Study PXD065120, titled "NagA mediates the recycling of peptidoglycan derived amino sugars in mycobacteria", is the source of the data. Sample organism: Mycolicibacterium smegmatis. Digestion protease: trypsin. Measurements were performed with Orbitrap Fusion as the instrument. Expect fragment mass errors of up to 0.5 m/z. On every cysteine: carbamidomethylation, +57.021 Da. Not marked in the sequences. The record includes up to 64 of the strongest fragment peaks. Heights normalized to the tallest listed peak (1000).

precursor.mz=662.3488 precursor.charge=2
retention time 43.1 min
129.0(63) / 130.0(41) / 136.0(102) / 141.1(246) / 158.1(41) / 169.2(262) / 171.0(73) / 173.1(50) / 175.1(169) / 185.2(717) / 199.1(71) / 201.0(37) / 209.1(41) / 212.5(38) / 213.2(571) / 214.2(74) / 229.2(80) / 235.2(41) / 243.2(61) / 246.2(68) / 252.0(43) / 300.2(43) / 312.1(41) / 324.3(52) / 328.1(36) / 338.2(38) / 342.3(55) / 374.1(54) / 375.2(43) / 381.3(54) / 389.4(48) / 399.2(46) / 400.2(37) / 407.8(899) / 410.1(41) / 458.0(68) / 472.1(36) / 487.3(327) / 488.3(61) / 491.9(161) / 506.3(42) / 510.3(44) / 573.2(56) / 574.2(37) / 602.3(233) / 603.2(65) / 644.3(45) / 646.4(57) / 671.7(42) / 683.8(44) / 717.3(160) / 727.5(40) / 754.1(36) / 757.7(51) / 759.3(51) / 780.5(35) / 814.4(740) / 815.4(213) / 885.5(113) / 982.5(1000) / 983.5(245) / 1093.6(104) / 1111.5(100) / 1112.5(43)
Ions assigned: y9 = 982.5; y7²⁺ = 407.8; y7 = 814.4; a2 = 185.2; b2 = 213.2; y4 = 487.3; y9 M+1 = 983.5; y5 = 602.3; y7 M+1 = 815.4; y1 = 175.1; y9²⁺ = 491.9; y6 = 717.3; y8 = 885.5; y10-H2O = 1093.6; y10 = 1111.5; y2-NH3 = 229.2; y2 = 246.2; y5 M+1 = 603.2; y4 M+1 = 488.3; b3 = 342.3; y3 = 374.1; b3-H2O = 324.3; b5 = 510.3; y10 M+1 = 1112.5; y1-NH3 = 158.1
Proposed sequence: VLEPAPDDLQAR
Match confidence: high, 99%
Modifications: none | Molecular formula: C57H94N16O20 | Share of listed intensity explained: 73% | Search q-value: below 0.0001 | Protein: O-methyltransferase (MSMEI_0217, I7FCR3) | Species: Mycolicibacterium smegmatis